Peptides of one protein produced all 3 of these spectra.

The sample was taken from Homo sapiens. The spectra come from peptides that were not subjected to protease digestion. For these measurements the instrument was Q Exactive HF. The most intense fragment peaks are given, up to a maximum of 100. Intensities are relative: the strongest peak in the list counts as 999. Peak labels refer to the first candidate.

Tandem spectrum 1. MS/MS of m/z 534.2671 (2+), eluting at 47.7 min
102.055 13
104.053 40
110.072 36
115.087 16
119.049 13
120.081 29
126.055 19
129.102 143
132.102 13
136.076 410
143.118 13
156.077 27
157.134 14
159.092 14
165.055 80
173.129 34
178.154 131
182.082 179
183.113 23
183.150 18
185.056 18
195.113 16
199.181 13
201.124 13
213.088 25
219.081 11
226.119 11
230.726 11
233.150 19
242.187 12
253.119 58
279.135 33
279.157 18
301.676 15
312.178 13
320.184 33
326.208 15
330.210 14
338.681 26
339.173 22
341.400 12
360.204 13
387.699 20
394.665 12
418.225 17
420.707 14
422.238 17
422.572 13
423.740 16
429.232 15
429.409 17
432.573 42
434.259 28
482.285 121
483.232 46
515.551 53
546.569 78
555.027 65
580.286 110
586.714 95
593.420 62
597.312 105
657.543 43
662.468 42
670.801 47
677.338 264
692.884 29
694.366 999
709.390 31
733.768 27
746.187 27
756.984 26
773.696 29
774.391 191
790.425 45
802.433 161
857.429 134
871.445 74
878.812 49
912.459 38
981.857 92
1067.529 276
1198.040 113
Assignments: {"156.077": "y1", "312.178": "y2", "482.285": "y4", "597.312": "y5", "694.366": "y6", "857.429": "y7", "912.459": "b8", "580.286": "y5-NH3", "677.338": "y6-NH3", "338.681": "y6-H2O 2+", "339.173": "y6-NH3 2+", "420.707": "y7-NH3 2+", "183.113": "a2", "1067.529": "parent", "213.088": "PD internal", "110.072": "Imm-H", "136.076": "Imm-Y"}
Best candidate: (pyro)-QVYPDGIRH
Confidence: 99%

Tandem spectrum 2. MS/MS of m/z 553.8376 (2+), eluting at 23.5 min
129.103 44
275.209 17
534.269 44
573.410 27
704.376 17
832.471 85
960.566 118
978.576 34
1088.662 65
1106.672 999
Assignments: {"275.209": "y2", "573.410": "y5", "534.269": "b4", "704.376": "b6", "832.471": "b7", "960.566": "b8", "129.103": "y1-H2O", "1106.672": "parent"}
Best candidate: RVYDLGKKK
Confidence: 99%

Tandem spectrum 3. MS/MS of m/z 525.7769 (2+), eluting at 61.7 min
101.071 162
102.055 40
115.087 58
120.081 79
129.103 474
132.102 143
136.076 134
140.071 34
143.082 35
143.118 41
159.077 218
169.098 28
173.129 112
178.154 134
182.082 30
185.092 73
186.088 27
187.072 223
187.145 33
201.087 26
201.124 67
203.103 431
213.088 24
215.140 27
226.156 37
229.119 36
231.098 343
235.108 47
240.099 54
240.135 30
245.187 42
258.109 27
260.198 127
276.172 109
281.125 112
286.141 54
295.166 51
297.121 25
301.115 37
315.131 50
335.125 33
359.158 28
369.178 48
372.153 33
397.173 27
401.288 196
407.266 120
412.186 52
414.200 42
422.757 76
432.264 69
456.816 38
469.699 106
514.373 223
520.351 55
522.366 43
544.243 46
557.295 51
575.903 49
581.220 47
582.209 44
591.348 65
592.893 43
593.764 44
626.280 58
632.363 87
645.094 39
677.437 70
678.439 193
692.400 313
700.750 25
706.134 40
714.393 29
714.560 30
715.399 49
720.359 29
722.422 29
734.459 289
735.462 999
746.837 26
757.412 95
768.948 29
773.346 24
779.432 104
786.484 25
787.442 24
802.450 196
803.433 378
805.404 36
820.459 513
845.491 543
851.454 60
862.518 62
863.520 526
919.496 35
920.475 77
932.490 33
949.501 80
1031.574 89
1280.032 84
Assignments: {"132.102": "y1", "260.198": "y2", "407.266": "y3", "520.351": "y4", "692.400": "y6", "820.459": "y7", "949.501": "y8", "231.098": "b2", "359.158": "b3", "802.450": "y7-H2O", "803.433": "y7-NH3", "213.088": "b2-H2O", "626.280": "b6-H2O", "773.346": "b7-H2O", "203.103": "a2", "286.141": "GDI internal", "301.115": "QGD internal", "414.200": "QGDI internal", "101.071": "Imm-Q", "102.055": "Imm-E", "120.081": "Imm-F"}
Best candidate: TEQGDIFKI
Confidence: 99%
Probable second peptide in the scan: GEQGYIRLI/2 at m/z 524.79, with b2 187.072, y2 245.187, b3 315.131, b4 372.153, y3 401.288, y4 514.373, y5 677.437, y6 734.459, y7 862.518

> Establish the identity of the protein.
Splicing factor 3B subunit 3 (SF3B3, Q15393).

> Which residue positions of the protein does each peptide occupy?
TEQGDIFKI (305-313), QVYPDGIRH (518-526), RVYDLGKKK (968-976).

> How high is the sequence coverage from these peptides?
Out of 1217 residues, 27; that is 2%.